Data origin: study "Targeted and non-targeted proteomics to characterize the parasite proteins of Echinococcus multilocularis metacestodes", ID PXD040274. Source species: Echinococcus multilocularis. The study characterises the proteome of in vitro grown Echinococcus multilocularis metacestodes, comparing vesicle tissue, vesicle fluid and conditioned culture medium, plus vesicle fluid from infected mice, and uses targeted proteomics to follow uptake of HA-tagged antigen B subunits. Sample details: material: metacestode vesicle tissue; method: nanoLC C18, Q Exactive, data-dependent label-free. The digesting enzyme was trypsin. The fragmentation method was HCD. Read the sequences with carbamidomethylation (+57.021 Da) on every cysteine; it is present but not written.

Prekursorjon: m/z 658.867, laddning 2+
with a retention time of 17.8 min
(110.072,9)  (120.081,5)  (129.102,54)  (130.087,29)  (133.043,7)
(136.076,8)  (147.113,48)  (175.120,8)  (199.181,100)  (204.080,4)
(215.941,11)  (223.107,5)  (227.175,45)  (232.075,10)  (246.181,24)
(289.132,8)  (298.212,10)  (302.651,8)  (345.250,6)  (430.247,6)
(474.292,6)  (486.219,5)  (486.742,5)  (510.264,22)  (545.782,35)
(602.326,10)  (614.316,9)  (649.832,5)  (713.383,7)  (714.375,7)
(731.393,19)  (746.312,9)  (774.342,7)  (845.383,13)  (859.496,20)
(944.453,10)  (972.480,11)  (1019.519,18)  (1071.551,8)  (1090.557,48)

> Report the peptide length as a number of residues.
11 residues.

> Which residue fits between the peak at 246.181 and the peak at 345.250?
The spacing of 99.069 matches valine (V), whose residue mass is 99.068.

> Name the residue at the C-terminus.
K, lysine.

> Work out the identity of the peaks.
y1 +K	147.113
y2 +V	246.181
y3 +V	345.250
y4 +E	474.292
y6 +QE	731.393
y7 +K	859.496
y7^2+	430.247
y8 +C	1019.519
y8^2+	510.264
y9 +A	1090.557
y9^2+	545.782
y10^2+ +I	602.326
b2 +LI	227.175
b3 +A	298.212
b8	972.480
b8^2+	486.742
b9 +V	1071.551
y1-H2O	129.102
y1-NH3	130.087
y6-H2O	713.383
a2	199.181
internal AC-CO	204.080
internal AC	232.075
internal CK	289.132
internal QEEV	486.219
immonium C(cam)	133.043

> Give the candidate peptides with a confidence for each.
LIACKQEEVVK
Posterior probability: 0.99

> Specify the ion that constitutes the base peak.
m/z 199.181, ion a2, the first 2 residues (LI), charge 1+, minus CO.

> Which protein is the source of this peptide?
dihydropyrimidinase (EmuJ_000953400, A0A068YBB3), residues 211 to 221.